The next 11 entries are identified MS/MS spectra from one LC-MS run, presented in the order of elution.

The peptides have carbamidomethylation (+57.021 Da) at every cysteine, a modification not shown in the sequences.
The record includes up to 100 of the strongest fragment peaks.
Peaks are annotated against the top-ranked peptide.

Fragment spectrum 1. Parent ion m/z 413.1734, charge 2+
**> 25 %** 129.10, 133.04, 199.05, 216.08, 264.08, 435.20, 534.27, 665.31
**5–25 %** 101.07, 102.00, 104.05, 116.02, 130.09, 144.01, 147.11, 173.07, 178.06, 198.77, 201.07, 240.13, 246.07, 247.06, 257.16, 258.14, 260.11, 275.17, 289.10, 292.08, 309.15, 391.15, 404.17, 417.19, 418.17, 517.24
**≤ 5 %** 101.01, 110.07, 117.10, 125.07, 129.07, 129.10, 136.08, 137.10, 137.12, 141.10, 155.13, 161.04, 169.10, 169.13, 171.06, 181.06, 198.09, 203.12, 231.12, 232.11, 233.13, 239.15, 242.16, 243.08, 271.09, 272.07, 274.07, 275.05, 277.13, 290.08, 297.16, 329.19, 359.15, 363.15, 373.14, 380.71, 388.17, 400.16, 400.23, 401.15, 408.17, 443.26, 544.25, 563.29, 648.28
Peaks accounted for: y1 +K = 147.11, y2 +Q = 275.17, y3 +C = 435.20, y4 +V = 534.27, y5 +M = 665.31, b2 +CM = 292.08, b3 +V = 391.15, y1-H2O = 129.10, y1-NH3 = 130.09, y2-H2O = 257.16, y2-NH3 = 258.14, y3-H2O = 417.19, y3-NH3 = 418.17, y4-NH3 = 517.24, y5-NH3 = 648.28, b2-H2O = 274.07, b3-H2O = 373.14, a1 = 133.04, a2 = 264.08, a3 = 363.15, prec-H2O++ = 404.17, int. MV-CO = 203.12, int. MV = 231.12, int. VC-CO = 232.11, int. VC = 260.11, int. CQ = 289.10, int. VCQ = 388.17, immonium Q = 101.07, immonium M = 104.05
Shortlist: {"CMVCQK": "secure, 99%"}
Monoisotopic mass: 824.3343 Da; Observed mass: 824.332 Da

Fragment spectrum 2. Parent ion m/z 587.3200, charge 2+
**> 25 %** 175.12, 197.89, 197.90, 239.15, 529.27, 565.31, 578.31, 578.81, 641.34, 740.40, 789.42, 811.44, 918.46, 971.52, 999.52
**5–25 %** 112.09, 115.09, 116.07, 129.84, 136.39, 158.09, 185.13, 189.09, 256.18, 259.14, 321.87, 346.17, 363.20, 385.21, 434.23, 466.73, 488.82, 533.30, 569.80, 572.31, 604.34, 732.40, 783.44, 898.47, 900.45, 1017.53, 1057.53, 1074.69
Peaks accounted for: y1 +R = 175.12, y3 +ST = 363.20, y4 +A = 434.23, y5 +V = 533.30, y6 +A = 604.34, y7 +Q = 732.40, y8 +G = 789.42, y9 +E = 918.46, b2 +VR = 256.18, b3 +E = 385.21, b6 +GQA = 641.34, b7 +V = 740.40, b8 +A = 811.44, b9 +S = 898.47, b10 +T = 999.52, y1-NH3 = 158.09, y2-NH3 = 259.14, y3-NH3 = 346.17, y9-H2O = 900.45, y10-NH3 = 1057.53, y10-NH3++ = 529.27, b2-NH3 = 239.15, a8 = 783.44, a10 = 971.52, prec-H2O++ = 578.31, prec-NH3++ = 578.81, int. ST = 189.09, immonium R-NH3 = 112.09
Shortlist: {"VREGQAVASTR": "secure, 99%"}
Monoisotopic mass: 1172.6262 Da; Observed mass: 1172.625 Da

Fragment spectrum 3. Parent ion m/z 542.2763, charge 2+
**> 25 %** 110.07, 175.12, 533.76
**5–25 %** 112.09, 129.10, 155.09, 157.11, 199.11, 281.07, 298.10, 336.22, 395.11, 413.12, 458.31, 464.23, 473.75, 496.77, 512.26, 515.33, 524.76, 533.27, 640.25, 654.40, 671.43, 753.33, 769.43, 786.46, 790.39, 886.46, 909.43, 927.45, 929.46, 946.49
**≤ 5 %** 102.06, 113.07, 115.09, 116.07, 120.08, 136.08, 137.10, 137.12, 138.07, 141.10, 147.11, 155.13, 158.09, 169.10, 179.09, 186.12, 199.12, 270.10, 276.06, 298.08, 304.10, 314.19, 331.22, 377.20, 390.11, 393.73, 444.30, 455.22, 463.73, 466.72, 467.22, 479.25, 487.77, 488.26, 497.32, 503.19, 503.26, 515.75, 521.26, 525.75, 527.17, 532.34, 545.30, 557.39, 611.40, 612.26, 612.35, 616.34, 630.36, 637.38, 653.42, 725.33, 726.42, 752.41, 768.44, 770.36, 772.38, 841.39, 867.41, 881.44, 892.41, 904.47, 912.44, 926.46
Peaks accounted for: y1 +R = 175.12, y2 +R = 331.22, y3 +L = 444.30, y4 +L = 557.39, y5 +N = 671.43, y5++ = 336.22, y6 +D = 786.46, y6++ = 393.73, y7 +C = 946.49, y7++ = 473.75, b2 +HC = 298.10, b3 +D = 413.12, b4 +N = 527.17, b5 +L = 640.25, b6 +L = 753.33, b7 +R = 909.43, b7++ = 455.22, y1-H2O = 157.11, y1-NH3 = 158.09, y2-NH3 = 314.19, y5-NH3 = 654.40, y6-H2O = 768.44, y6-NH3 = 769.43, y7-NH3 = 929.46, b3-H2O = 395.11, b7-NH3 = 892.41, a2 = 270.10, a5 = 612.26, a7 = 881.44, prec-H2O++ = 533.27, prec-NH3++ = 533.76, int. CD = 276.06, int. CDN = 390.11, int. NLLR = 497.32, int. CDNL = 503.19, immonium H = 110.07, immonium R-NH3 = 112.09
Shortlist: {"HCDNLLRR": "secure, 99%"}
Monoisotopic mass: 1082.5403 Da; Observed mass: 1082.538 Da

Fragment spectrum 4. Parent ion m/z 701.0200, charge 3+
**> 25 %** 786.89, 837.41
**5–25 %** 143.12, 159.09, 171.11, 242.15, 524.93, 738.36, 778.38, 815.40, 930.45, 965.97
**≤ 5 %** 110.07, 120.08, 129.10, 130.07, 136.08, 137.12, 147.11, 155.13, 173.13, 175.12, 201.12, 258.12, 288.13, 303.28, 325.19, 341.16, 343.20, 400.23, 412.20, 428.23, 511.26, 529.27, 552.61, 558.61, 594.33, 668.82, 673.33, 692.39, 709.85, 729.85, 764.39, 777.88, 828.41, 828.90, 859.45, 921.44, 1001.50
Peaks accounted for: y1 +R = 175.12, y8 = 764.39, y14++ = 709.85, y15++ +G = 738.36, y16++ +P = 786.89, y17++ +T = 837.41, y18++ +W = 930.45, y19++ +A = 965.97, y20++ +A = 1001.50, b2 +VA = 171.11, b3 +A = 242.15, b4 +W = 428.23, b5 +T = 529.27, y15-NH3++ = 729.85, y16-H2O++ = 777.88, y16-NH3++ = 778.38, y17-H2O++ = 828.41, y17-NH3++ = 828.90, y18-H2O++ = 921.44, b5-H2O = 511.26, a2 = 143.12, a4 = 400.23, int. AW = 258.12, int. WT = 288.13, immonium W = 159.09
Shortlist: {"VAAWTPGPASNREAATASTSR": "probable, 90%"}
Monoisotopic mass: 2100.0348 Da; Observed mass: 2100.038 Da

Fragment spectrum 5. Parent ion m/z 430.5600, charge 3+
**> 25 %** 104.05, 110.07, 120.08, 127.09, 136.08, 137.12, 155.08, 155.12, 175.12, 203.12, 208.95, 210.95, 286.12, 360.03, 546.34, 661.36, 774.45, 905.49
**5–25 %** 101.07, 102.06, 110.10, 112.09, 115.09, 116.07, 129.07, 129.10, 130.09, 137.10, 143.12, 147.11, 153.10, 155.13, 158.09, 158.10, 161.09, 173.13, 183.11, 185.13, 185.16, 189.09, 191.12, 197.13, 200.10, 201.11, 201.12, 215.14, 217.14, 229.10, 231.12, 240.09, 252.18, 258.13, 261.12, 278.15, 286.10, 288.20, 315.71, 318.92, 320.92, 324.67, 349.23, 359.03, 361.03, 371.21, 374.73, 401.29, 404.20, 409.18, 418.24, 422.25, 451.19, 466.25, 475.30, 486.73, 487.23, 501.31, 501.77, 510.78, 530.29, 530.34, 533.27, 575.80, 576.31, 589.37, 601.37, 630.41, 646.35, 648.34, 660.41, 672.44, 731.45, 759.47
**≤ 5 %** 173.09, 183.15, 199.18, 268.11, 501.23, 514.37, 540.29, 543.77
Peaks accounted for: y1 +K = 147.11, y4 +ATR = 475.30, y5 +A = 546.34, y6 +D = 661.36, y7 +L = 774.45, y8 +M = 905.49, y9++ +P = 501.77, y10++ +G = 530.29, b2 +VM = 231.12, y1-H2O = 129.10, y1-NH3 = 130.09, a2 = 203.12, int. MGP = 286.12, immonium M = 104.05, immonium R-NH3 = 112.09
Shortlist: {"VMGPMLDAATRK": "secure, 99%"}
Monoisotopic mass: 1288.6632 Da; Observed mass: 1288.658 Da

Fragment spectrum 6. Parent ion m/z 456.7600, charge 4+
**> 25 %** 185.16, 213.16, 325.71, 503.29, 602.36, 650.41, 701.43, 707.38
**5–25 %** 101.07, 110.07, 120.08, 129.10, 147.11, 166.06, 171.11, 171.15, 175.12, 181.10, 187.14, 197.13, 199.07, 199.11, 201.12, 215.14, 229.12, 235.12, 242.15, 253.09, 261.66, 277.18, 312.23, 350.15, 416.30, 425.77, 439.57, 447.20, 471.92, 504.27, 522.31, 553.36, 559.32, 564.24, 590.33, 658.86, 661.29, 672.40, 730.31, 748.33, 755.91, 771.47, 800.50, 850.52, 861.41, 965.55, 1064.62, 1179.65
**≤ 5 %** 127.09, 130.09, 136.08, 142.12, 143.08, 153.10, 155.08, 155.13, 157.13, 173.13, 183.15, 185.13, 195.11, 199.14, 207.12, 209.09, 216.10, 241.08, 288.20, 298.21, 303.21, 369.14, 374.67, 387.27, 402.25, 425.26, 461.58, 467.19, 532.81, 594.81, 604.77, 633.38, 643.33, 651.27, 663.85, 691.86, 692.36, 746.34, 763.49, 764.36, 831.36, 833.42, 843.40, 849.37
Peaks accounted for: y1 +K = 147.11, y2 +R = 303.21, y3 +L = 416.30, y4 +H = 553.36, y4++ = 277.18, y5 +P = 650.41, y5++ = 325.71, y6 +L = 763.49, y7 +S = 850.52, y7++ = 425.77, y8 +D = 965.55, y9 +V = 1064.62, y9++ = 532.81, y10 +D = 1179.65, y10++ = 590.33, y11++ +H = 658.86, y11+++ = 439.57, y12++ +P = 707.38, y12+++ = 471.92, y13++ +P = 755.91, y13+++ = 504.27, b2 +VL = 213.16, y1-H2O = 129.10, y1-NH3 = 130.09, y5-NH3 = 633.38, a2 = 185.16, int. TP-CO = 171.11, int. SL-CO = 173.13, int. TP-H2O = 181.10, int. LT-CO = 187.14, int. PP = 195.11, int. LT-H2O = 197.13, int. TP = 199.11, int. SL = 201.12, int. PH-CO = 207.12, int. LT = 215.14, int. PH = 235.12, int. HD = 253.09, int. PHD = 350.15, int. PPHD = 447.20, int. HDVD = 467.19, int. PHDVD = 564.24, int. PHDVDS = 651.27, int. PPHDVD = 661.29, immonium H = 110.07
Shortlist: {"VLTPPHDVDSLPHLRK": "secure, 99%"}
Monoisotopic mass: 1823.0054 Da; Observed mass: 1823.011 Da

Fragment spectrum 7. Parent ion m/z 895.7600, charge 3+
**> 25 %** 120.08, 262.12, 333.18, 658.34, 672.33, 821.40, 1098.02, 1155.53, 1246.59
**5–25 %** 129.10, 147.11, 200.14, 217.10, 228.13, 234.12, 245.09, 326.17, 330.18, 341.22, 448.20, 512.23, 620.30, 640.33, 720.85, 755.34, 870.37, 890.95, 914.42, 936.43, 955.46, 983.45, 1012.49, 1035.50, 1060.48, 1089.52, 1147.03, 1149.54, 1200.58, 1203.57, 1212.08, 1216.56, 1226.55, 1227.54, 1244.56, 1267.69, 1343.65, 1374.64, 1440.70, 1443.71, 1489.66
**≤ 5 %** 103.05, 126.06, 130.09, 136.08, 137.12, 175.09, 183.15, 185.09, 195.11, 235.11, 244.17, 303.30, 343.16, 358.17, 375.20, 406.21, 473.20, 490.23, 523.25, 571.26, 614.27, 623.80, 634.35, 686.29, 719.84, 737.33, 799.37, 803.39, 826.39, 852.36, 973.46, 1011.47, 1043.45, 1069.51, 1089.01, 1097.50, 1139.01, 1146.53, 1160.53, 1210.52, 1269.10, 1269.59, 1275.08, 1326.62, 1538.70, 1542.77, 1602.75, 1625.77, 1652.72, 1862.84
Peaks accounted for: y1 +K = 147.11, y3 +GE = 333.18, y4 +D = 448.20, y6 +PL = 658.34, y7 +Y = 821.40, y8 +D = 936.43, y9 +V = 1035.50, y10 +N = 1149.54, y11 +P = 1246.59, y11++ = 623.80, y12 +P = 1343.65, y12++ = 672.33, y13 +P = 1440.70, y13++ = 720.85, y16++ +RPS = 890.95, y17++ +E = 955.46, y18++ +N = 1012.49, y19++ +N = 1069.51, y20++ +G = 1098.02, y21++ +D = 1155.53, y22++ +I = 1212.08, y23++ +N = 1269.10, b2 +FN = 262.12, b3 +I = 375.20, b4 +D = 490.23, b9 = 1060.48, b11 +PS = 1244.56, b13++ +PP = 719.84, b23++ = 1269.59, y1-H2O = 129.10, y1-NH3 = 130.09, y6-H2O = 640.33, y7-H2O = 803.39, y12-NH3 = 1326.62, y20-H2O++ = 1089.01, y20-NH3++ = 1089.52, y21-H2O++ = 1146.53, y21-NH3++ = 1147.03, y22-NH3++ = 1203.57, b2-NH3 = 245.09, b3-NH3 = 358.17, b4-NH3 = 473.20, b9-NH3 = 1043.45, b11-H2O = 1226.55, b11-NH3 = 1227.54, b11-NH3++ = 614.27, a2 = 234.12, a11 = 1216.56, int. PS = 185.09, int. PP = 195.11, int. NI-CO = 200.14, int. NI = 228.13, int. PLD = 326.17, int. NID = 343.16, int. PPPN = 406.21, int. PLDGE = 512.23, int. PPNVD = 523.25, int. PPPNVD = 620.30, immonium F = 120.08, immonium Y = 136.08
Shortlist: {"FNIDGNNERPSPPPNVDYPLDGEK as its M+1 isotope": "probable, 90%"}
Monoisotopic mass: 2683.2514 Da; Observed mass: 2684.258 Da (M+1 peak)

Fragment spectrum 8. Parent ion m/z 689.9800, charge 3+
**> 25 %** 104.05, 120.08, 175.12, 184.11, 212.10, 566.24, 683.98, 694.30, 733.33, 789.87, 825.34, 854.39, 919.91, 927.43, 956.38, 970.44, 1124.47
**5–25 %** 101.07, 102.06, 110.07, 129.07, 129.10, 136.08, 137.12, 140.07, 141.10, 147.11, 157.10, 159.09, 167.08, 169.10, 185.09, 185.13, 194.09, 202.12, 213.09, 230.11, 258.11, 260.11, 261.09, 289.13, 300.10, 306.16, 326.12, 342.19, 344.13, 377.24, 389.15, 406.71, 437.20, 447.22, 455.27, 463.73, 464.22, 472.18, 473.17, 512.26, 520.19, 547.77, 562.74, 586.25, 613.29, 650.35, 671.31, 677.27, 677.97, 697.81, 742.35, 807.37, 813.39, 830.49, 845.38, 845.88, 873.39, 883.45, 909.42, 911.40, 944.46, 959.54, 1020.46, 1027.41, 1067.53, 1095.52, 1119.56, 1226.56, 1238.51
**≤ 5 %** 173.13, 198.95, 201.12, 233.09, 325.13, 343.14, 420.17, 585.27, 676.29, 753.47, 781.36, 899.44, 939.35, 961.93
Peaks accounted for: y1 +R = 175.12, y2 +M = 306.16, y3 +M = 437.20, y4 +E = 566.24, y5 +Q = 694.30, y6 +M = 825.34, y7 +M = 956.38, y8 +A = 1027.41, y9 +P = 1124.47, y9++ = 562.74, y10 +N = 1238.51, y11++ +R = 697.81, y12++ +A = 733.33, y13++ +L = 789.87, y14++ +E = 854.39, y15++ +M = 919.91, y16++ +T = 970.44, b2 +QT = 230.11, b8 = 944.46, y2-NH3 = 289.13, y3-NH3 = 420.17, y5-H2O = 676.29, y5-NH3 = 677.27, y7-NH3 = 939.35, y13-NH3++ = 781.36, y14-H2O++ = 845.38, y14-NH3++ = 845.88, y15-NH3++ = 911.40, y16-NH3++ = 961.93, b2-H2O = 212.10, b2-NH3 = 213.09, b3-H2O = 343.14, b3-NH3 = 344.13, b4-H2O = 472.18, b4-NH3 = 473.17, b5-H2O = 585.27, b5-NH3 = 586.25, b7-NH3 = 813.39, b7-H2O++ = 406.71, b8-NH3 = 927.43, b8-H2O++ = 463.73, b8-NH3++ = 464.22, b9-H2O++ = 512.26, b10-NH3 = 1095.52, b10-H2O++ = 547.77, b11-NH3 = 1226.56, b11-H2O++ = 613.29, b14-H2O++ = 807.37, a1 = 101.07, a2 = 202.12, prec-H2O+++ = 683.98, int. PA-CO = 141.10, int. PA = 169.10, int. LA = 185.13, int. TM = 233.09, int. QE = 258.11, int. MQ = 260.11, int. ME = 261.09, int. ARN = 342.19, int. MQE = 389.15, int. LARN = 455.27, int. MMQE = 520.19, immonium E = 102.06, immonium M = 104.05
Shortlist: {"QTMELARNPAMMQEMMR": "secure, 99%"}
Monoisotopic mass: 2066.9192 Da; Observed mass: 2066.918 Da

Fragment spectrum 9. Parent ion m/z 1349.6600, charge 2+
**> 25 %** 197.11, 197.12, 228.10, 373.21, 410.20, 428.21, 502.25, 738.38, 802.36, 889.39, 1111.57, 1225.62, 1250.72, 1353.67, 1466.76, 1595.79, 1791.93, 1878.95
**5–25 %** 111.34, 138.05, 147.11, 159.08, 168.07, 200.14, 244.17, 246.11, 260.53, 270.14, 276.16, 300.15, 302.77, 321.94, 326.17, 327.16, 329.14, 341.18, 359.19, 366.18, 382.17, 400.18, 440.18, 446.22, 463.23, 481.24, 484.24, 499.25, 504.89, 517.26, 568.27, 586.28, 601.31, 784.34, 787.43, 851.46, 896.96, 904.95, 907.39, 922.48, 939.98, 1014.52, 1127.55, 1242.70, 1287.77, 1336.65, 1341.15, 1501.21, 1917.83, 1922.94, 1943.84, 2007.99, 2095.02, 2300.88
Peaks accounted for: y1 +K = 147.11, y2 +E = 276.16, y3 +P = 373.21, y4 +E = 502.25, y5 +V = 601.31, y6 +H = 738.38, y7 +L = 851.46, y8 +Y = 1014.52, y9 +P = 1111.57, y10 +N = 1225.62, y11 +Q = 1353.67, y12 +I = 1466.76, y13 +E = 1595.79, y15 +PV = 1791.93, y16 +S = 1878.95, y16++ = 939.98, y17 +E = 2007.99, y18 +S = 2095.02, b2 +SA = 159.08, b3 +S = 246.11, b5 +VT = 446.22, b6 +A = 517.26, b10 = 907.39, y4-H2O = 484.24, y11-NH3 = 1336.65, b3-H2O = 228.10, b4-H2O = 327.16, b5-H2O = 428.21, b6-H2O = 499.25, b7-H2O = 586.28, b9-H2O = 802.36, b10-H2O = 889.39, prec-NH3++ = 1341.15, int. PVE = 326.17, int. ASVT = 359.19, int. HVE = 366.18, int. HVEP = 463.23
Shortlist: {"SASVTASSESPVEIQNPYLHVEPEK": "secure, 99%"}
Monoisotopic mass: 2697.3134 Da; Observed mass: 2697.305 Da

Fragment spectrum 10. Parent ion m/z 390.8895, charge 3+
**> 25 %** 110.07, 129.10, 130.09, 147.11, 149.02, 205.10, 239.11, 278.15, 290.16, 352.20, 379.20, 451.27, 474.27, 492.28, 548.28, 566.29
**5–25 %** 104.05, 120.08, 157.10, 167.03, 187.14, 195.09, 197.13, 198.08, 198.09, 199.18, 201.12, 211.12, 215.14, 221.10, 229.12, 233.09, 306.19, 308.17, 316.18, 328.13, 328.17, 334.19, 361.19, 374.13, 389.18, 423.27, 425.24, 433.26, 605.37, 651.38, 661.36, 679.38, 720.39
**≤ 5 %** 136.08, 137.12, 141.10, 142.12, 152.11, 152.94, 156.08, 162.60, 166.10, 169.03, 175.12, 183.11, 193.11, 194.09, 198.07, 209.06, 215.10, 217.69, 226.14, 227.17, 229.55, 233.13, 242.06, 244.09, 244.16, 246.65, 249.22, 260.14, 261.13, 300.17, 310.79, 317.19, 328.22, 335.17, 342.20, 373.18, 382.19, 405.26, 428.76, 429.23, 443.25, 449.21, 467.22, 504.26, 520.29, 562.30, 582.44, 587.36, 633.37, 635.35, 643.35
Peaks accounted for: y1 +K = 147.11, y2 +M = 278.15, y3 +T = 379.20, y4 +L = 492.28, y4++ = 246.65, y5 +I = 605.37, y6 +D = 720.39, b2 +HT = 239.11, b3 +I = 352.20, b4 +V = 451.27, b4++ = 226.14, b5 +D = 566.29, b6 +I = 679.38, y1-H2O = 129.10, y1-NH3 = 130.09, y2-H2O = 260.14, y2-NH3 = 261.13, y3-H2O = 361.19, y4-H2O = 474.27, y5-H2O = 587.36, b2-H2O = 221.10, b3-H2O = 334.19, b4-H2O = 433.26, b5-H2O = 548.28, b6-H2O = 661.36, a2 = 211.12, a4 = 423.27, a6 = 651.38, int. TI-CO = 187.14, int. TI-H2O = 197.13, int. IL-CO = 199.18, int. DI-CO = 201.12, int. TM-CO = 205.10, int. VD = 215.10, int. TI = 215.14, int. IL = 227.17, int. DI = 229.12, int. TM = 233.09, int. ILT = 328.22, int. DIL = 342.20, int. TIVD = 429.23, int. DILT = 443.25, immonium M = 104.05, immonium H = 110.07
Shortlist: {"HTIVDILTMK": "secure, 99%"}
Monoisotopic mass: 1169.6478 Da; Observed mass: 1169.647 Da

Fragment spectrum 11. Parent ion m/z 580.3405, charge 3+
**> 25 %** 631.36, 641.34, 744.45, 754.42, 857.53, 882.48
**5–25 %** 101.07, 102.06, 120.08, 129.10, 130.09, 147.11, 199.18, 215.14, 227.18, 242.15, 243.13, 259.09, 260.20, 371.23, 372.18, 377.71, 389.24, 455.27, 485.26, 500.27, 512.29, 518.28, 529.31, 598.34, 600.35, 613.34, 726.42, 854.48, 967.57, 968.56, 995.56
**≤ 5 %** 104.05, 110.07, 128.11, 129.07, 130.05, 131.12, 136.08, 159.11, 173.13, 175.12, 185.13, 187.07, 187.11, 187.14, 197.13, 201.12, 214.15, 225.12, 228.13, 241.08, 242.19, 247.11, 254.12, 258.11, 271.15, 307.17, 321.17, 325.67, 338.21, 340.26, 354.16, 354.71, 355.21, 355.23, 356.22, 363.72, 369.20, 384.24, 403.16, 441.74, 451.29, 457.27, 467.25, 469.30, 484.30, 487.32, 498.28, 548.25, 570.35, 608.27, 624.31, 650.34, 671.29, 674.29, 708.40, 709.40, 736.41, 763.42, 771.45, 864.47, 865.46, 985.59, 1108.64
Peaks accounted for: y1 +K = 147.11, y2 +I = 260.20, y3 +E = 389.24, y4 +E = 518.28, y5 +L = 631.36, y6 +L = 744.45, y7 +L = 857.53, y8 +Q = 985.59, b2 +NR = 271.15, b3 +L = 384.24, b4 +A = 455.27, b5 +G = 512.29, b6 +E = 641.34, b6++ = 321.17, b7 +L = 754.42, b7++ = 377.71, b8 +Q = 882.48, b8++ = 441.74, b9 +L = 995.56, b9++ = 498.28, b10 +L = 1108.64, y1-H2O = 129.10, y1-NH3 = 130.09, y2-H2O = 242.19, y3-H2O = 371.23, y4-H2O = 500.27, y8-NH3 = 968.56, y8-H2O++ = 484.30, y13-NH3++ = 726.42, b2-NH3 = 254.12, b6-NH3 = 624.31, b7-H2O = 736.41, b7-NH3++ = 369.20, b8-H2O = 864.47, b8-NH3 = 865.46, a6 = 613.34, a8 = 854.48, a9 = 967.57, int. AG = 129.07, int. LA = 185.13, int. GE = 187.07, int. LL-CO = 199.18, int. LQ-CO = 214.15, int. EL-CO = 215.14, int. EL-H2O = 225.12, int. LL = 227.18, int. EE-H2O = 241.08, int. LQ = 242.15, int. EL = 243.13, int. AGE = 258.11, int. EE = 259.09, int. LLE-H2O = 338.21, int. LLL = 340.26, int. LEE-H2O = 354.16, int. LQL = 355.23, int. LLE = 356.22, int. LEE = 372.18, int. LLLE = 469.30, int. LLEE = 485.26, immonium Q = 101.07, immonium E = 102.06
Shortlist: {"NRLAGELQLLLEEIK": "secure, 99%"}
Monoisotopic mass: 1737.9989 Da; Observed mass: 1738.000 Da

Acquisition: The sample comes from Homo sapiens. Experimental condition: strain: HEK293; material: cells; extract: total proteome; method: SILAC labelling; fraction: 02. Proteins were cut into peptides with trypsin. Frag. method: HCD.